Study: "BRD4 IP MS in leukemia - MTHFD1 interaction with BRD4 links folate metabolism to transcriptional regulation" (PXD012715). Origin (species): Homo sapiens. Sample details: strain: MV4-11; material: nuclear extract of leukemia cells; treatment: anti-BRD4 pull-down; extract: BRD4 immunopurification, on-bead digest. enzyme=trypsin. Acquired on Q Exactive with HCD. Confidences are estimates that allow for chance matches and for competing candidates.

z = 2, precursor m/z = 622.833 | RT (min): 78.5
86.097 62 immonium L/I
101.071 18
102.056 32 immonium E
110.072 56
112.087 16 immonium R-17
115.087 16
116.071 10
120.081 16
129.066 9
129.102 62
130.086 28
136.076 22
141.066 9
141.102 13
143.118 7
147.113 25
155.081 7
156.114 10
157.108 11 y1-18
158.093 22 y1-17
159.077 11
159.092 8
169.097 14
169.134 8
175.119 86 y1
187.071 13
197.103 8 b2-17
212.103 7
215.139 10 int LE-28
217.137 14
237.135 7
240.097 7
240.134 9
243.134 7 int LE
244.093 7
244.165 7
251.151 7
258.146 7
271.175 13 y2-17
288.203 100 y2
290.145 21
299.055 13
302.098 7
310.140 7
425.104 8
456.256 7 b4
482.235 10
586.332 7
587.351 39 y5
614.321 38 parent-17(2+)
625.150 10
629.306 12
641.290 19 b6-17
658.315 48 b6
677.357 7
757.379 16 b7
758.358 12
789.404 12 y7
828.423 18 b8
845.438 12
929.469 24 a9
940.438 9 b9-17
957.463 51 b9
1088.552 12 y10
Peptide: RGLESDVAELR
Match confidence: 99%
Elemental formula: C51H89N17O19; Bonds covered: 7 of 10; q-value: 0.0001; Source protein: Lamin-B2 (LMNB2, Q03252); Organism: Homo sapiens; Measured neutral mass: 1243.651 Da; Order not fixed by the main ion series: G2-E4, S5-D6